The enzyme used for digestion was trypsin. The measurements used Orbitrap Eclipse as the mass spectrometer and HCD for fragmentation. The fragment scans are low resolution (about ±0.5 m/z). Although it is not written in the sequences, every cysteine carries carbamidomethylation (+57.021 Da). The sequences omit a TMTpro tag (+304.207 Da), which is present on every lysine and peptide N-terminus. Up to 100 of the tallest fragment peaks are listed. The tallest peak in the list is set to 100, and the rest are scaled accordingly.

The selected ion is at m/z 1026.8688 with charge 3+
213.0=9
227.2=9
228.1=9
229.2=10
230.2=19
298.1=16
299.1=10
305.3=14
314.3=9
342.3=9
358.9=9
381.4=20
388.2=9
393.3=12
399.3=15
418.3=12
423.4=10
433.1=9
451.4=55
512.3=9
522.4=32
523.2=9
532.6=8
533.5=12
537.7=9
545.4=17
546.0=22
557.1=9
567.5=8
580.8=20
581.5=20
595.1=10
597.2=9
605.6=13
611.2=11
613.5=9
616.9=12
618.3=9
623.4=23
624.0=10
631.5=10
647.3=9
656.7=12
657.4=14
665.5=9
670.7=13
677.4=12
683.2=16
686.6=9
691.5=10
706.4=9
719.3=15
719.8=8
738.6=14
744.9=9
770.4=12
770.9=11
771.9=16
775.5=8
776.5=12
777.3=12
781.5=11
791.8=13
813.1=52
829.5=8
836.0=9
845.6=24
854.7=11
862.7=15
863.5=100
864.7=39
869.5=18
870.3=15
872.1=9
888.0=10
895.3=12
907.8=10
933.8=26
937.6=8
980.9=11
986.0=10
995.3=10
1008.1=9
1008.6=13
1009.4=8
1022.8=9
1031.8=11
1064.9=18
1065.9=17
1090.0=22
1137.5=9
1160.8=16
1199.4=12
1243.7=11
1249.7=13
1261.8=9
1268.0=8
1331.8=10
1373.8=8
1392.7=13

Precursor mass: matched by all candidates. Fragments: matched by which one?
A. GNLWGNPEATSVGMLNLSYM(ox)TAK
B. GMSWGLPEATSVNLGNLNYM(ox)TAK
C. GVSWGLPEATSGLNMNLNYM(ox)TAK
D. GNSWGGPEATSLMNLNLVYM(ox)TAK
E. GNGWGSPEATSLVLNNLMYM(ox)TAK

The answer is E. A count of matched b and y ions gives 9 for A, 10 for B, 9 for C, 12 for D and 15 for E.

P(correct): 98%
Peak annotations:
- y1, 451.4
- y2, 522.4
- y3, 623.4
- y4, 770.4
- y5, 933.8
- y6(2+), 532.6
- b3, 533.5
- b4, 719.3
- b5, 776.5
- b6, 863.5
- b10, 1261.8
- b17(2+), 1008.1
- b10-18, 1243.7
- b9 or y7-17, 1160.8
- y2+i, 523.2
- b6+i, 864.7